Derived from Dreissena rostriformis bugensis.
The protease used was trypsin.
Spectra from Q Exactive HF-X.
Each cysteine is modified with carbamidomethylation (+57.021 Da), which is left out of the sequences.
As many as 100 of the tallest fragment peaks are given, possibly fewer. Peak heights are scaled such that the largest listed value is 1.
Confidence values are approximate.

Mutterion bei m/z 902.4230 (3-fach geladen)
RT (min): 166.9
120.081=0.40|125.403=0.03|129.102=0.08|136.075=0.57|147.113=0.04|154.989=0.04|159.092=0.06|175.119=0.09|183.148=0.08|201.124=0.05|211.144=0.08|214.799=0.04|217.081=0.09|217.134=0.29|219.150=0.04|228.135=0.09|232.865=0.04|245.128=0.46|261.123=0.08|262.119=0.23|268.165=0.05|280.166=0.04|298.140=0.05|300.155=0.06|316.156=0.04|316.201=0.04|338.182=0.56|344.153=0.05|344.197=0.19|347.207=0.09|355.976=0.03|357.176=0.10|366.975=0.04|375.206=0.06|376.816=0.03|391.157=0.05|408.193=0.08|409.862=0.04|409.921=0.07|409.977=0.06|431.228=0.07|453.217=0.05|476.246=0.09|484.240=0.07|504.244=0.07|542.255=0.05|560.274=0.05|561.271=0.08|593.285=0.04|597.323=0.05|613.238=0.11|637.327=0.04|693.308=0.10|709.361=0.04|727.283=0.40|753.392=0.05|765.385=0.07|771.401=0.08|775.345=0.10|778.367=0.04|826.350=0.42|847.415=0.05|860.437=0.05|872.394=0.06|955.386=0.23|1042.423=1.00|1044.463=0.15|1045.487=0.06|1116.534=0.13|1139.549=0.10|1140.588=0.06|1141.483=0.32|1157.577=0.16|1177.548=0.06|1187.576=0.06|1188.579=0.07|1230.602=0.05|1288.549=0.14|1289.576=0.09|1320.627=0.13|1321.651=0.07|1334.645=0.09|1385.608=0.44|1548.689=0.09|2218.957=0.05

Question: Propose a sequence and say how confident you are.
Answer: GGFLEGPISEGIYPFVSEVNCDYR, probability 99%

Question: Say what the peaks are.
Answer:
ion	m/z
y8	1042.423
Y immonium	136.075
y2	338.182
int(PF)	245.128
y11	1385.608
y6	826.350
F immonium	120.081
y5	727.283
y9	1141.483
int(PF-28)	217.134
b3	262.119
y7	955.386
int(PFV)	344.197
b12	1157.577
y10	1288.549
b13	1320.627
y4	613.238
y11(2+)	693.308
a5	476.246
a4	347.207
int(SE)	217.081
y1	175.119
y12	1548.689
int(YP)	261.123
int(PI-28)	183.148
int(YPF)	408.193
b6	561.271
int(PI)	211.144
b8	771.401
b5	504.244
int(GIYP)	431.228
int(PISEG)	484.240
int(LEG)	300.155
b4	375.206
b8-18	753.392
y3	453.217
int(PFVSE)	560.274
int(PISEGI)	597.323
int(IS)	201.124
int(GPI)	268.165

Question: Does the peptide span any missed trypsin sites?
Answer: None present.

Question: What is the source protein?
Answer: Vitellogenin domain-containing protein (DPMN_192633, A0A9D4BFA6, Dreissena polymorpha), residues 234 to 257.

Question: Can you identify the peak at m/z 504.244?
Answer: m/z 504.244 = b5; the first 5 residues (GGFLE), charge 1+.

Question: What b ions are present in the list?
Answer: b3, b4, b5, b6, b8, b12 and b13.